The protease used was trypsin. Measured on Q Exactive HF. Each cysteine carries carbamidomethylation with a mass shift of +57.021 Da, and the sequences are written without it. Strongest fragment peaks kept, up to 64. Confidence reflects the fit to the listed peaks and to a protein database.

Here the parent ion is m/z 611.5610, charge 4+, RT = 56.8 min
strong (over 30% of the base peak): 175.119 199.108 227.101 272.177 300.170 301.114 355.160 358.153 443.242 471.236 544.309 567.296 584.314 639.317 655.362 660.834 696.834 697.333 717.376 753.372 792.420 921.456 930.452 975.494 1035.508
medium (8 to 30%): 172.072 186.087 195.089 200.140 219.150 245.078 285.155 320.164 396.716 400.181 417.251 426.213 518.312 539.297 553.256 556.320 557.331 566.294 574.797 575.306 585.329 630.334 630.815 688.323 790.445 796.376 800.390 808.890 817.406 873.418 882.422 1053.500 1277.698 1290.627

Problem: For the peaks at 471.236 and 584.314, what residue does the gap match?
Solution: The difference is 113.078, which corresponds to leucine or isoleucine (L/I), residue mass 113.084.

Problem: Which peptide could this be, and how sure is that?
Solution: IWGNIPEQLDEINEHHTNKR
Conf.: 0.99
Close rivals: none in contention

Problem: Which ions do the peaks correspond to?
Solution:
* 172.072 = int. GN
* 175.119 = y1
* 199.108 = int. PE-CO
* 227.101 = int. PE
* 245.078 = int. DE
* 272.177 = a2
* 285.155 = int. GNI
* 300.170 = b2
* 355.160 = int. PEQ
* 358.153 = int. WGN
* 396.716 = y6(2+)
* 417.251 = y3
* 443.242 = a4
* 471.236 = b4
* 518.312 = y4
* 556.320 = a5
* 566.294 = y9-NH3(2+)
* 567.296 = b5-NH3
* 574.797 = y9(2+)
* 584.314 = b5
* 630.815 = y10-NH3(2+)
* 639.317 = y10(2+)
* 655.362 = y5
* 688.323 = y11-NH3(2+)
* 696.834 = y11(2+)
* 697.333 = y11(2+) isotope
* 753.372 = y12(2+)
* 792.420 = y6
* 808.890 = y13-NH3(2+)
* 817.406 = y13(2+)
* 873.418 = y14-NH3(2+)
* 921.456 = y7
* 930.452 = y15(2+)
* 1035.508 = y8

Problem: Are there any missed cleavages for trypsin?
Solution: The peptide has 1, after K19.

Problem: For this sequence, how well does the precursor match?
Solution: Taking 611.5583 as the calculated m/z, the error equals +4.4 ppm.